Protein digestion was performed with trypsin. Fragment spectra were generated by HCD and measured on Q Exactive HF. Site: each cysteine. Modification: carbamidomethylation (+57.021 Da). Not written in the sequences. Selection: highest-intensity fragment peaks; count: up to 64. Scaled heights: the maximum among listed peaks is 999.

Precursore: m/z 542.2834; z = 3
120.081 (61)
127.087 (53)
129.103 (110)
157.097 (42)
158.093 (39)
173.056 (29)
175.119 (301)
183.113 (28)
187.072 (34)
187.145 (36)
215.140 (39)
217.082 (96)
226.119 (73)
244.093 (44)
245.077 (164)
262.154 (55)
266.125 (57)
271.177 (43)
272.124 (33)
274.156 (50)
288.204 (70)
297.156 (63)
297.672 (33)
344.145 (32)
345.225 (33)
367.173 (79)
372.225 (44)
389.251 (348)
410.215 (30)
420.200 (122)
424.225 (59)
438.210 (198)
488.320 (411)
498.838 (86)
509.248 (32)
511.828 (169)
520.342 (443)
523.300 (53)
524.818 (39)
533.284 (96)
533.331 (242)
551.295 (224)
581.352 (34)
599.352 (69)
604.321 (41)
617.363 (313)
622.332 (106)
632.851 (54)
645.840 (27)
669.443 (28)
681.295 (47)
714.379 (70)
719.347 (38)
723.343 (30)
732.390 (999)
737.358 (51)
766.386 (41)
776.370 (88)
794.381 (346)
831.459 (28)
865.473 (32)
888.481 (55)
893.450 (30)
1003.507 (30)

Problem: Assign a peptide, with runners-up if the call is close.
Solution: AGHTAIADGVDEVTLR (prob. 99%)

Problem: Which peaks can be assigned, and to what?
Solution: 129.103 internal GV-CO; 157.097 internal GV; 158.093 y1-NH3; 173.056 internal DG; 175.119 y1; 187.072 internal AD; 187.145 internal TL-CO; 215.140 internal TL; 217.082 internal DE-CO; 244.093 internal ADG; 245.077 internal DE; 266.125 b3; 271.177 y2-NH3; 272.124 internal DGV; 288.204 y2; 344.145 internal VDE; 367.173 b4; 372.225 y3-NH3; 389.251 y3; 410.215 a5; 420.200 b5-H2O; 438.210 b5; 488.320 y4; 523.300 a6; 533.284 b6-H2O; 551.295 b6; 599.352 y5-H2O; 604.321 b7-H2O; 617.363 y5; 622.332 b7; 714.379 y6-H2O; 719.347 b8-H2O; 732.390 y6; 737.358 b8; 766.386 a9; 776.370 b9-H2O; 794.381 b9; 831.459 y7; 888.481 y8; 893.450 b10; 1003.507 y9

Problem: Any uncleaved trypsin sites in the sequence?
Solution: No site was missed.

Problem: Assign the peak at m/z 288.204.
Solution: The peak at m/z 288.204 is assigned to y2, which represents the last 2 residues (LR), charge 1+.